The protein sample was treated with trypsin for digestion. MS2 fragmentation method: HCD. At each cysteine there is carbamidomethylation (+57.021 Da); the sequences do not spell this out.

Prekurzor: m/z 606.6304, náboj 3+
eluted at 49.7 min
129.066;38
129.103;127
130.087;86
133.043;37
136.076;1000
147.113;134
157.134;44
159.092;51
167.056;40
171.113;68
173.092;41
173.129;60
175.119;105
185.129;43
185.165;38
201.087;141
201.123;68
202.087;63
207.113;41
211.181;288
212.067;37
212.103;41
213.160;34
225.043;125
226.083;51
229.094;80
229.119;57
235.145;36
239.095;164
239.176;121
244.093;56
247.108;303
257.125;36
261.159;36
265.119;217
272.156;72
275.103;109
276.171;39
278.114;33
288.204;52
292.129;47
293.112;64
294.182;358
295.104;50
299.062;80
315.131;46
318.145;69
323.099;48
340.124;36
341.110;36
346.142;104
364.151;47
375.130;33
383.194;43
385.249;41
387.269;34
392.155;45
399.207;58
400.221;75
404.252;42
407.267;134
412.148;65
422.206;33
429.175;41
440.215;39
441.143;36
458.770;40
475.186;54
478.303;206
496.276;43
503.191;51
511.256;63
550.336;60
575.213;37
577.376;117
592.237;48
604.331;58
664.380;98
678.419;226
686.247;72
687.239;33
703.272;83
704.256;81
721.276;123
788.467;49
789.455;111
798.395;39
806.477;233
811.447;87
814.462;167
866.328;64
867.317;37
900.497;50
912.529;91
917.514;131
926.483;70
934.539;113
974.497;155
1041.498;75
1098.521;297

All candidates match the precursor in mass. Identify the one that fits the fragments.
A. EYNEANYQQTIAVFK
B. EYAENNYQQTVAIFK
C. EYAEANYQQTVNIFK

Option: B; peptide: EYAENNYQQTVAIFK.

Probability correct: 99%
Fragment ions:
136.076  imm Y
294.182  y2
806.477  y7
678.419  y6
265.119  a2
478.303  y4
201.087  internal AE
407.267  y3
147.113  y1
917.514  y8-NH3
129.103  y1-H2O
721.276  b6
577.376  y5
934.539  y8
789.455  y7-NH3
275.103  b2-H2O
346.142  b3-H2O
130.087  y1-NH3
703.272  b6-H2O
704.256  b6-NH3
229.094  internal NN
400.221  internal QTVA
171.113  internal VA
201.123  internal TV
293.112  b2
866.328  b7-H2O
173.129  internal TV-CO
244.093  internal EN
475.186  b4-H2O
226.083  internal EN-H2O
788.467  y7-H2O
364.151  b3
292.129  internal YQ
315.131  internal AEN
392.155  internal NNY
157.134  internal AI-CO
185.129  internal AI
429.175  internal AENN
173.092  internal AE-CO
458.770  y8-H2O++
276.171  y2-H2O
867.317  b7-NH3
257.125  internal QQ
261.159  internal IF
278.114  internal NY